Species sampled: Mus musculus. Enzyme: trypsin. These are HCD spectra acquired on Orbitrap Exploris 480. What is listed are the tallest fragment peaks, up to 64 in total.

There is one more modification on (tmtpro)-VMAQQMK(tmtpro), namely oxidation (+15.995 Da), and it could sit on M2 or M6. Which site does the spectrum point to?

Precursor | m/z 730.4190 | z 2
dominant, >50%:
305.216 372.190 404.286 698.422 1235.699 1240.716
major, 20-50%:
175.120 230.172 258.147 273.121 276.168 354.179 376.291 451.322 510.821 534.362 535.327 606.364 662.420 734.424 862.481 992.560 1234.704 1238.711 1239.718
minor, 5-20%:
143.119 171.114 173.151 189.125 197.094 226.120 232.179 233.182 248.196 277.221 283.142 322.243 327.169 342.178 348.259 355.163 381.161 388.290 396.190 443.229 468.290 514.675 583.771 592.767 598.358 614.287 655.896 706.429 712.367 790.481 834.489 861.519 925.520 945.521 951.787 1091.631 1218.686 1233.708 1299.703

M6, not M2, is consistent with b3 at 606.364, b4 at 734.424 and b5 at 862.481. Modification site M6, peptide (tmtpro)-VMAQQM(ox)K(tmtpro).

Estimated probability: 0.99
Ion assignments:
parent-CH4SO^2: 698.422
b1: 404.286
intact tag: 305.216
b4: 734.424
y1: 451.322
b3: 606.364
a1: 376.291
b5: 862.481
b2: 535.327
y6-CH4SO: 992.560
y3-CH4SO: 662.420
y2-CH4SO: 534.362
b6-CH4SO: 945.521
y2: 598.358
y5-CH4SO: 861.519
a4: 706.429
y4-CH4SO: 790.481
a5: 834.489
y5: 925.520